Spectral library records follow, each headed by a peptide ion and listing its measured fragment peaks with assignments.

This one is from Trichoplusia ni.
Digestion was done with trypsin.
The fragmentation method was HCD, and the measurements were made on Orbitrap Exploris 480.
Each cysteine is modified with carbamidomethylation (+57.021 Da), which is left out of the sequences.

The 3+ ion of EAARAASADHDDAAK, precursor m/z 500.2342
129.1022 50 y(1)-H2O
130.0862 49 y(1)-NH3
147.1127 43 y(1)
155.0814 5
173.0918 10 a(2)
218.1494 11 y(2)
253.0928 6 int. DH
289.1868 15 y(3)
302.0980 6 int. DDA
328.6532 22 y(6)++
368.1196 10 int. DHD
386.1667 6 y(7)++
404.2128 9 y(4)
410.2133 5 b(4)-H2O
439.1566 5 int. ADHD
467.7263 4
476.7326 5
481.2508 8 b(5)-H2O
481.7245 5 b(10)-H2O++
483.1469 3 int. DHDD
488.2262 3
490.7302 9 b(10)++
494.2302 32 precursor-H2O+++
505.7162 4
510.1933 6
512.2514 4
519.2404 18 y(5)
539.2385 8 b(11)-H2O++
541.2358 9
548.2441 23 b(11)++
552.2892 6 b(6)-H2O
554.1837 5
569.7660 4
570.3050 6
576.7548 4
587.7473 9
596.7521 51 b(12)-H2O++
605.7574 100 b(12)++
618.2737 3
621.3151 3
625.2219 4
627.2776 7
632.2704 20 b(13)-H2O++
639.3214 10 b(7)-H2O
641.2757 41 b(13)++
649.8079 6 y(13)++
656.2994 14 y(6)
657.3351 8 b(7)
667.7896 5 b(14)-H2O++
676.7939 15 b(14)++
685.3246 7 y(14)++
685.8162 5
686.3043 4
700.3712 6 a(8)
710.3553 4 b(8)-H2O
714.3511 3
728.3685 8 b(8)
745.3942 4
771.3260 9 y(7)
771.4122 4
825.3841 14 b(9)-H2O
842.3630 3 y(8)
843.3947 49 b(9)
929.3900 3 y(9)
Match probability: 99%

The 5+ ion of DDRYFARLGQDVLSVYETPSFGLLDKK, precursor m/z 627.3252
120.0808 5 immonium F
129.1023 4 y(1)-H2O
136.0757 20 immonium Y
147.1127 3 y(1)
159.1128 8
187.1078 5 y(3)-NH3++
201.1232 2 int. LS
235.1441 3 int. VY-CO
263.1395 2 int. VY
265.1189 4 int. YE-CO
275.2075 7 y(2)
282.1812 2
293.1135 12 int. YE
350.1718 2 int. SVY
390.2349 3 y(3)
394.1587 5 int. YET
446.5459 3 b(11)+++
502.7918 10 y(9)++
544.3099 2 y(10)-H2O++
546.2740 2 b(14)+++
546.9420 2
547.7730 2 b(9)++
550.2265 2 b(4)
553.3174 10 y(10)++
554.2908 3
556.2855 2
608.8336 2 y(11)-H2O++
611.8021 12 b(10)++
615.3517 2 int. PSFGLL
617.8329 5 y(11)++
633.3228 5
660.8040 2 b(11)-NH3++
662.3481 2
669.3153 100 b(11)++
673.4244 6 y(6)
690.3643 2 y(12)-H2O++
690.8639 3 y(12)-H2O++ isotope
699.3700 14 y(12)++
718.8497 39 b(12)++
730.3786 3
748.9045 2 y(13)++
752.3886 2
761.3949 4
775.3895 8 b(13)++
775.8926 9 b(13)++ isotope
792.4186 7 y(14)++
796.9101 2
804.9092 2
805.4139 2
809.9021 14 b(14)-H2O++
818.9080 13 b(14)++
820.4964 3 y(7)
831.4225 2
848.9617 3 y(15)++
854.4407 2
858.4813 2
859.4381 2 b(15)-H2O++
859.9368 2 b(15)-NH3++
868.4449 4 b(15)++
907.5204 5 y(8)
1004.5759 24 y(9)
1105.6276 9 y(10)
1234.6647 6 y(11)
1397.7361 3 y(12)
Match probability: 99%

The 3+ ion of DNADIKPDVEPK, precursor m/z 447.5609
120.0807 30
129.1022 100 y(1)-H2O
130.0862 16 y(1)-NH3
136.0756 34
143.0452 6
147.1127 21 y(1)
185.0554 15
186.1234 6
195.0399 6
201.1234 4
202.0820 6 a(2)
204.1340 25
212.0666 4 b(2)-H2O
213.0504 7 b(2)-NH3
213.0870 3
215.1381 6
226.1544 6 y(2)-H2O
230.0768 15 b(2)
238.0820 6
242.1858 7
244.1651 44 y(2)
256.0923 10
275.1710 13
284.0877 5 b(3)-NH3
312.1554 5 int. PDV
327.1299 4
342.6825 6 y(6)++
355.1968 7 y(3)-H2O
379.6797 4
386.6892 4
399.1143 5 b(4)-NH3
406.7283 9 y(7)++
438.2336 5
441.1972 13 int. PDVE
444.2014 12
463.2706 5 y(8)++
472.2755 7 y(4)
479.7180 5
500.7435 11
515.2485 5
520.7825 4 y(9)++
530.2449 4
544.2419 12
553.2546 4
557.9283 10
558.2633 13
569.2914 7 y(5)-H2O
586.7863 8
600.7830 14
603.7795 5
617.7756 12
660.3195 4
660.8228 6
674.8217 4
684.3564 55 y(6)
685.3065 5
685.3701 12
685.8127 9
699.3095 14
721.3298 5
735.3274 7
763.3345 5
763.8392 8
812.4505 7 y(7)
Match probability: 99%